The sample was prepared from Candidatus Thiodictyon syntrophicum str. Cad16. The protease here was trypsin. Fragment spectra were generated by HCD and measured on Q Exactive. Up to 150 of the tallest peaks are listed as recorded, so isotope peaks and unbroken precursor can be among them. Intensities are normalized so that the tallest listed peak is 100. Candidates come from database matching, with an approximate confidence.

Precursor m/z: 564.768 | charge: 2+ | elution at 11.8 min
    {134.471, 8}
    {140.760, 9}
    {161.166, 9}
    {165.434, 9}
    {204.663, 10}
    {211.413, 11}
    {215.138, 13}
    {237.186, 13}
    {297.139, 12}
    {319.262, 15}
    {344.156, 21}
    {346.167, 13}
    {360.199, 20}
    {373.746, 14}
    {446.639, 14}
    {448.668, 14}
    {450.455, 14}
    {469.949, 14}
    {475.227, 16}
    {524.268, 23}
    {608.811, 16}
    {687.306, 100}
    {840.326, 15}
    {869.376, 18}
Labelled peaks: y6 (687.306) | y6^2 (344.156) | y3 (360.199) | y8-NH3 (869.376) | y4 (475.227) | a2 (215.138)
ID: IEQAPDDQGR [strong, 90%]
Chemical formula: C45H73N15O19
Bonds covered: 3 of 9
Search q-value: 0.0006
From protein: Probable GTP-binding protein EngB (engB, A0A2K8U2U4)
Taxon: Candidatus Thiodictyon
Precursor neutral mass: 1127.521 Da